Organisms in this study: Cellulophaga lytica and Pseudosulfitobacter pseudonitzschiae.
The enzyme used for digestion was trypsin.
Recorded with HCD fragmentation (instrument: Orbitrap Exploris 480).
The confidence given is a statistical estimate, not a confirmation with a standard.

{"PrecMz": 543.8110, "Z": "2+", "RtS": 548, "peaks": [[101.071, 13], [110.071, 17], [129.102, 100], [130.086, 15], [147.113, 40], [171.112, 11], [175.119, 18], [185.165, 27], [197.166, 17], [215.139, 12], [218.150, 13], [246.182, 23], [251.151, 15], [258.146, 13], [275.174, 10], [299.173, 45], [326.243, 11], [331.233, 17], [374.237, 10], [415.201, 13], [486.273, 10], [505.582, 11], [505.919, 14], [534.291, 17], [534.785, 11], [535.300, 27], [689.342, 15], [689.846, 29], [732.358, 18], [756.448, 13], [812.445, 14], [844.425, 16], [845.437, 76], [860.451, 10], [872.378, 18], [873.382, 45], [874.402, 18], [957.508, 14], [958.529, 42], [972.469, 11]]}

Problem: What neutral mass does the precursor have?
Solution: Neutral mass = 2 × (m/z − 1.00728) = 1085.607 Da.

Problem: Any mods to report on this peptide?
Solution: No, none to report.

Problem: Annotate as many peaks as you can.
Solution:
147.113	y1 +K
275.174	y2 +Q
732.358	y6
845.437	y7 +L
958.529	y8 +I
812.445	b7
129.102	y1-H2O
130.086	y1-NH3
258.146	y2-NH3
535.300	prec-NH3++
101.071	imm(Q)

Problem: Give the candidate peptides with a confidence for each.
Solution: KILQEAEQK - 99%

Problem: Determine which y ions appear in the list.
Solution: y1, y2, y6, y7 and y8.

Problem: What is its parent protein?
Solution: tRNA N6-adenosine threonylcarbamoyltransferase (tsaD, F0RIR8, Cellulophaga lytica), residues 304 to 312.